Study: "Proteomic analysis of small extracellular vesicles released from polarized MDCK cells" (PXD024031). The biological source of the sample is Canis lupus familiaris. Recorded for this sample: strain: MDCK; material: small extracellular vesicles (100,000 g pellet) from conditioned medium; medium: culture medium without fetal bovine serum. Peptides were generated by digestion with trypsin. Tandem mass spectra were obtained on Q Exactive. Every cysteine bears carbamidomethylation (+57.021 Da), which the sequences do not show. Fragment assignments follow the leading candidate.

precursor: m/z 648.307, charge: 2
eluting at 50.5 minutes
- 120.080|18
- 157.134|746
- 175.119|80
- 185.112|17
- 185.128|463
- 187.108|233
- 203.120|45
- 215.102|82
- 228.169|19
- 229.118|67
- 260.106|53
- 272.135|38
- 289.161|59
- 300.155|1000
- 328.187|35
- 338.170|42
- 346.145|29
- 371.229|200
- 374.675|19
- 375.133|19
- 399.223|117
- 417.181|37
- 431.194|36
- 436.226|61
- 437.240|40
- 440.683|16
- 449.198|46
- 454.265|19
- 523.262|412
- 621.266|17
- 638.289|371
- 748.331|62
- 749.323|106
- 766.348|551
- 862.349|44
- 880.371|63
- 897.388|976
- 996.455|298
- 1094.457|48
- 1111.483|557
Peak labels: 175.12 (y1) | 289.16 (y2) | 436.23 (y3) | 523.26 (y4) | 638.29 (y5) | 766.35 (y6) | 897.39 (y7) | 449.20 (y7^2) | 996.46 (y8) | 1111.48 (y9) | 185.13 (b2) | 300.16 (b3) | 399.22 (b4) | 272.14 (y2-17) | 621.27 (y5-17) | 748.33 (y6-18) | 749.32 (y6-17) | 374.68 (y6-18^2) | 440.68 (y7-17^2) | 1094.46 (y9-17) | 157.13 (a2) | 371.23 (a4) | 187.11 (int(DV-28)) | 215.10 (int(DV)) | 229.12 (int(LD)) | 260.11 (int(MQ)) | 328.19 (int(LDV)) | 346.15 (int(DVM)) | 375.13 (int(MQD)) | 120.08 (immonium F)
Putative peptide: ALDVMQDSFNR
Posterior probability: 0.99
Alternative assignments: none close
Modified residues: none
Chemical formula: C54H86N16O19S
Theoretical neutral mass: 1294.5976 Da
Cleavages seen: 9 of 10
Source protein: Clusterin (CLU, P25473)
Location: 172-182
Species: Canis lupus
Observed mass: 1294.599 Da